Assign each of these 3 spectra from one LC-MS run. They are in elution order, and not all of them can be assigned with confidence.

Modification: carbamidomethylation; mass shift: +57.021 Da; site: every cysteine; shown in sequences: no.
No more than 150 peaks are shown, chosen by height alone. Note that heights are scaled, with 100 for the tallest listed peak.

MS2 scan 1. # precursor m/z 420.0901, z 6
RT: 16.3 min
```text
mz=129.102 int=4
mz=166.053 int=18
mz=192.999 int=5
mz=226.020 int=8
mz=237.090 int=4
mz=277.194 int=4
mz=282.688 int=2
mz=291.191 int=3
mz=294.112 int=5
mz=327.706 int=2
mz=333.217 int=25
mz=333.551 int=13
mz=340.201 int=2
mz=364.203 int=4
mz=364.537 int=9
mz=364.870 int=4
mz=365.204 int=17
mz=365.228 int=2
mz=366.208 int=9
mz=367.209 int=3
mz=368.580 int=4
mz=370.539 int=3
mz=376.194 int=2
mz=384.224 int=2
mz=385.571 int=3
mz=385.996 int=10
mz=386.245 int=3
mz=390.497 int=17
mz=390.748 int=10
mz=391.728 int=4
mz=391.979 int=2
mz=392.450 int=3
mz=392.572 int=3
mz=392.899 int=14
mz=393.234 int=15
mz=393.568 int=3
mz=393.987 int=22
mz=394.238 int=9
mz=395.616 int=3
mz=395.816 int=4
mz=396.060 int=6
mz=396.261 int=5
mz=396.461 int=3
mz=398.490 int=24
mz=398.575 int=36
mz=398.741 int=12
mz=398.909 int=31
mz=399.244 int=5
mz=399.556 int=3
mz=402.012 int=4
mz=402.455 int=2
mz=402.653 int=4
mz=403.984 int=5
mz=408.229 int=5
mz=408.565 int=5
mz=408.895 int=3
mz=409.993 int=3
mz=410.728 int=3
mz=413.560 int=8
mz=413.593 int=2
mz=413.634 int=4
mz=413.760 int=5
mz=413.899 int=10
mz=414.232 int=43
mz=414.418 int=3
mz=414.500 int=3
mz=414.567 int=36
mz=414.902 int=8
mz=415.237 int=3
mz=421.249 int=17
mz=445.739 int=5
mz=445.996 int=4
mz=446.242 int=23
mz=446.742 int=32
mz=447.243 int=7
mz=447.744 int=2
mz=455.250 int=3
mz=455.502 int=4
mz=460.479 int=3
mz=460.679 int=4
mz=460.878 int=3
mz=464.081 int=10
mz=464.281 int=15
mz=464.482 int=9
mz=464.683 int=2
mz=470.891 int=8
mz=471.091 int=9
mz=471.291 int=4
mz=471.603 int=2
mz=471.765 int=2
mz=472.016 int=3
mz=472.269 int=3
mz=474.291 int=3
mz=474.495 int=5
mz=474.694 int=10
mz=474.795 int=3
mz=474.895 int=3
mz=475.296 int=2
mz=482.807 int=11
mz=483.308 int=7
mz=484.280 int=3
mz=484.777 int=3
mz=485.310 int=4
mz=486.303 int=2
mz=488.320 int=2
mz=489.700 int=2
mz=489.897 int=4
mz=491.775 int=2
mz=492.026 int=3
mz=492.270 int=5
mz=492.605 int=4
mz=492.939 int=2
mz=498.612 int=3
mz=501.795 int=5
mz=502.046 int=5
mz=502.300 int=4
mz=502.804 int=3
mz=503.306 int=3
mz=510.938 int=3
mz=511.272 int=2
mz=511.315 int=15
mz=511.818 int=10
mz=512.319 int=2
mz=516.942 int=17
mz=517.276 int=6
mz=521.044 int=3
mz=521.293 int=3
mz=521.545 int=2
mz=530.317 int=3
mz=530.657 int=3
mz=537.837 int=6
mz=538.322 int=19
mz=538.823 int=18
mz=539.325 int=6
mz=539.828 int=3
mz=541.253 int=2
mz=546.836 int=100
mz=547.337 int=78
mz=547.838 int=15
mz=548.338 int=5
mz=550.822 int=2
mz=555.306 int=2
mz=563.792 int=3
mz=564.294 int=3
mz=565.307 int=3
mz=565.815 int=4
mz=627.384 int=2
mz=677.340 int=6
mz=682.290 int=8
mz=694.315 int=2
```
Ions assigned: 368.580 is y10+++ | 396.261 is y7++ | 413.760 is b8++ | 464.281 is b9++ | 471.603 is b14+++ | 484.280 is b10-NH3++ | 488.320 is y9++ | 511.315 is y14+++ | 530.317 is y15+++
Top candidate: AKIAKGEKTGGQKDKAIKAIGKKF 0.90
Monoisotopic mass: 2514.5010 Da
Share of listed intensity explained: 4%
Precursor neutral mass: 2514.497 Da

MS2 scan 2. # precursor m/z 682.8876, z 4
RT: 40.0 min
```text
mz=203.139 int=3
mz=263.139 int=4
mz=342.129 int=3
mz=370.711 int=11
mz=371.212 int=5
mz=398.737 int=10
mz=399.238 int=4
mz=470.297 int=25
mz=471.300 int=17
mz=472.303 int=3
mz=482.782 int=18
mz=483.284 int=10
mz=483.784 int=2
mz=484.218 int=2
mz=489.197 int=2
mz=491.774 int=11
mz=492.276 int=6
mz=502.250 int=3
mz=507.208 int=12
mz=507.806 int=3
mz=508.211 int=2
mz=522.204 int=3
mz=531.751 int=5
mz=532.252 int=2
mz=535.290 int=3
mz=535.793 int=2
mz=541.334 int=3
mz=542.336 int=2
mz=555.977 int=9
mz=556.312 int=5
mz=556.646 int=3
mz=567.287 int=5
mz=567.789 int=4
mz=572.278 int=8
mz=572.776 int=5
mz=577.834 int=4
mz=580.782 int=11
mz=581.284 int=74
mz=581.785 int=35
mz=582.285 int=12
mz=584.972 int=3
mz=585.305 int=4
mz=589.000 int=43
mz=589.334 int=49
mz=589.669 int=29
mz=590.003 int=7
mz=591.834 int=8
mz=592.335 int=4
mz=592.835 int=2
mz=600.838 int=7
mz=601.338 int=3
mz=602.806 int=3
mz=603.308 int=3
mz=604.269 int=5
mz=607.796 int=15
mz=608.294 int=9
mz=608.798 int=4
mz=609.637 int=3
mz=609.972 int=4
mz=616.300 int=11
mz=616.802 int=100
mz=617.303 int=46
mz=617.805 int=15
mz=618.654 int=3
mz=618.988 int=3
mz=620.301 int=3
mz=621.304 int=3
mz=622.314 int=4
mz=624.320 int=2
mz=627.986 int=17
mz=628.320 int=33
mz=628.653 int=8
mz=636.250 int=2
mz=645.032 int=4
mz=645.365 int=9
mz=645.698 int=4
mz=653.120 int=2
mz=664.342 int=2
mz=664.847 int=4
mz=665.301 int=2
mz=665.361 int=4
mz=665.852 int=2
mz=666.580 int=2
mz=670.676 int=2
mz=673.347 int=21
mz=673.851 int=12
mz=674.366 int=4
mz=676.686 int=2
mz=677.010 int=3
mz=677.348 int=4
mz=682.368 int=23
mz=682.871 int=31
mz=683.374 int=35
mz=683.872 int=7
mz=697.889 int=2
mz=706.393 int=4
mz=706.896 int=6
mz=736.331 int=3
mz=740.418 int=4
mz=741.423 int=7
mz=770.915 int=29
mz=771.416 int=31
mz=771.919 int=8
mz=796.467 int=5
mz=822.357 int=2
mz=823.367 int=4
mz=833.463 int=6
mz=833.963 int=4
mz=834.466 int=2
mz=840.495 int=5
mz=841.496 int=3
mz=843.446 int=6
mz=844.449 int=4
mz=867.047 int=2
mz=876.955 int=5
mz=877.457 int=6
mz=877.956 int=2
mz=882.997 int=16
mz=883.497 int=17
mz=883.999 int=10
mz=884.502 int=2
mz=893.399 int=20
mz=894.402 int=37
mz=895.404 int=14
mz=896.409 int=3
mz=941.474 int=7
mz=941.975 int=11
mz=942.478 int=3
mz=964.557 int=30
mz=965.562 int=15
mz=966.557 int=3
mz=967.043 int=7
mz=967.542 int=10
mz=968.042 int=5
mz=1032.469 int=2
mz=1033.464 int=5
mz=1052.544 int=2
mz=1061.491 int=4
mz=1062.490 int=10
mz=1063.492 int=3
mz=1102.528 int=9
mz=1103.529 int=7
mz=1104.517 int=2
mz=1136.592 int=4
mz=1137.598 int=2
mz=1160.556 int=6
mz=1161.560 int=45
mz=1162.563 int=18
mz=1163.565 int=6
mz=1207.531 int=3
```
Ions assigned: 398.737 is y8++ | 399.238 is y8++ isotope | 482.782 is y10++ | 483.284 is y10++ isotope | 483.784 is y10++ 2nd isotope | 555.977 is b16+++ | 556.312 is b16+++ isotope | 556.646 is b16+++ 2nd isotope | 589.000 is b17+++ | 589.334 is b17+++ isotope | 589.669 is b17+++ 2nd isotope | 590.003 is b17+++ 3rd isotope | 645.032 is b19+++ | 645.365 is b19+++ isotope | 645.698 is b19+++ 2nd isotope | 796.467 is y8 | 833.463 is b16++ | 833.963 is b16++ isotope | 834.466 is b16++ 2nd isotope | 882.997 is b17++ | 883.497 is b17++ isotope | 883.999 is b17++ 2nd isotope | 884.502 is b17++ 3rd isotope | 964.557 is y10 | 965.562 is y10 isotope | 966.557 is y10 2nd isotope | 967.043 is b19++ | 967.542 is b19++ isotope | 968.042 is b19++ 2nd isotope
Top candidate: APVHRKPDVPVNAGQVVPAPPAAARTL 0.60
Precursor neutral mass: 2727.521 Da

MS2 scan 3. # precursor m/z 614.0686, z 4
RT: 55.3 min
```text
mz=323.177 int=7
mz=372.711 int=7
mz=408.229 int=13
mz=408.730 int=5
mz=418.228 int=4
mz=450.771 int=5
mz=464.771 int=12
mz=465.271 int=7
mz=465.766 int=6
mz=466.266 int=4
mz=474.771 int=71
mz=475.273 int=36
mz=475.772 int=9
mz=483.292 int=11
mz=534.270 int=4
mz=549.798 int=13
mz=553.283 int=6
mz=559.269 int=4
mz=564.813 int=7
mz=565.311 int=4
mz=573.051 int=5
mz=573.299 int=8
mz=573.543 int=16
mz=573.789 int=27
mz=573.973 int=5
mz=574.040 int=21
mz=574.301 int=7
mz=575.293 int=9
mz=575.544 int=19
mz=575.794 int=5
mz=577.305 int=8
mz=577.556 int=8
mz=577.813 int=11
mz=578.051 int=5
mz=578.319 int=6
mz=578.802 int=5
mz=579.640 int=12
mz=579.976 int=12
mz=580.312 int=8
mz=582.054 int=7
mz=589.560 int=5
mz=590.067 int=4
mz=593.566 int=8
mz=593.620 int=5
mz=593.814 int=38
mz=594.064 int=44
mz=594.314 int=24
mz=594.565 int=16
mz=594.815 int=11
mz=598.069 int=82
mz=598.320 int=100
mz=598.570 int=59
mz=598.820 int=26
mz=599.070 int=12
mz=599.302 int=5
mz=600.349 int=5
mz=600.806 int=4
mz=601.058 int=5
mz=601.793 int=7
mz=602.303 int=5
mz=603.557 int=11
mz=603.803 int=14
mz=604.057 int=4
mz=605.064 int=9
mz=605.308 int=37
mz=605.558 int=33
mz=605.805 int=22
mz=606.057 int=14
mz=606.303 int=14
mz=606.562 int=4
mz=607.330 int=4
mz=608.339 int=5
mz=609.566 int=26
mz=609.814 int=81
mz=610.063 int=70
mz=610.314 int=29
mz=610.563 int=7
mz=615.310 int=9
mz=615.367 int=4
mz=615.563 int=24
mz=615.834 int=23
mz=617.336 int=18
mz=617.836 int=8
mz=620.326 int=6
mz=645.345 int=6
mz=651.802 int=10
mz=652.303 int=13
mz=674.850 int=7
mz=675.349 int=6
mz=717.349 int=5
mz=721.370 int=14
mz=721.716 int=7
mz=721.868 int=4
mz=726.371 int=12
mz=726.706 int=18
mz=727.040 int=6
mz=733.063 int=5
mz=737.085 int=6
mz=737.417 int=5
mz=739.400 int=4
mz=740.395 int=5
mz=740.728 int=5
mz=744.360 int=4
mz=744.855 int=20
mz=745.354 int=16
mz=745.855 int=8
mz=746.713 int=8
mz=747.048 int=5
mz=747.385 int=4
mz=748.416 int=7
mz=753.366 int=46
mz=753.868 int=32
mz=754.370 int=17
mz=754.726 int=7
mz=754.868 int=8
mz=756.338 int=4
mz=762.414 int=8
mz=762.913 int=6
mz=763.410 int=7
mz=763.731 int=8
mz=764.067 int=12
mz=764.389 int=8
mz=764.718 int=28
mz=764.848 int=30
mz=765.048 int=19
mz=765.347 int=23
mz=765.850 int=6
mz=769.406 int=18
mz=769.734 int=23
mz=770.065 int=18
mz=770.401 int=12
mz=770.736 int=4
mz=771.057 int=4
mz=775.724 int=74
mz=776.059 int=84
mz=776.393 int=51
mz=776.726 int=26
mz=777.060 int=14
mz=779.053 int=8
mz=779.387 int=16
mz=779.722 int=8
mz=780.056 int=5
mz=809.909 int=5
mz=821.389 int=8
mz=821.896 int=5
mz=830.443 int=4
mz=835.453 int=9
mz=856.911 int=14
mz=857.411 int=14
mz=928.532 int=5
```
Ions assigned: 418.228 is y8++ | 465.766 is y9-H2O++ | 466.266 is y9-H2O++ isotope | 474.771 is y9++ | 475.273 is y9++ isotope | 475.772 is y9++ 2nd isotope | 553.283 is b9++ | 579.640 is y16+++ | 579.976 is y16+++ isotope | 580.312 is y16+++ 2nd isotope | 598.069 is prec-CH4SO++++ | 598.320 is prec-CH4SO++++ isotope | 598.570 is prec-CH4SO++++ 2nd isotope | 598.820 is prec-CH4SO++++ 3rd isotope | 601.793 is b10-H2O++ | 608.339 is y12-H2O++ | 609.566 is prec-H2O++++ | 609.814 is prec-NH3++++ | 610.063 is prec-NH3++++ isotope | 610.314 is prec-NH3++++ 2nd isotope | 610.563 is prec-NH3++++ 3rd isotope | 617.336 is y12++ | 617.836 is y12++ isotope | 620.326 is y6 | 674.850 is y13++ | 675.349 is y13++ isotope | 717.349 is b6 | 740.395 is b20+++ | 740.728 is b20+++ isotope | 744.360 is b13-H2O++ | 744.855 is b13-NH3++ | 745.354 is b13-NH3++ isotope | 745.855 is b13-NH3++ 2nd isotope | 746.713 is y20+++ | 747.048 is y20+++ isotope | 747.385 is y20+++ 2nd isotope | 748.416 is y7 | 753.366 is b13++ | 753.868 is b13++ isotope | 754.370 is b13++ 2nd isotope | 754.868 is b13++ 3rd isotope | 769.406 is b21+++ | 769.734 is b21+++ isotope | 770.065 is b21+++ 2nd isotope | 770.401 is b21+++ 3rd isotope | 775.724 is y21+++ | 776.059 is y21+++ isotope | 776.393 is y21+++ 2nd isotope | 776.726 is y21+++ 3rd isotope | 809.909 is b14++ | 830.443 is b7 | 835.453 is y8
Top candidate: KSSREELM(ox)KDIGDLSKKISGSE 0.99
Monoisotopic mass: 2452.2479 Da
Share of listed intensity explained: 53%
Precursor neutral mass: 2452.245 Da

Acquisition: Source organism: Chlamydomonas reinhardtii. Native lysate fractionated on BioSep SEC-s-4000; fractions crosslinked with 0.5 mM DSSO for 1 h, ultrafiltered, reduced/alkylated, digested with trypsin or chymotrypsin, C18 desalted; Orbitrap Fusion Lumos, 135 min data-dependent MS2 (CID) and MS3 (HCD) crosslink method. Sample details: run type: fraction series; strain: UTEX 90; material: whole-cell native extract; treatment: DSSO crosslinking (0.5 mM, 1 hour); extract: size exclusion chromatography fraction of native extract; fraction: SEC fraction 6. Peptides were generated by digestion with chymotrypsin. Instrument: Orbitrap Fusion Lumos; fragmentation: CID.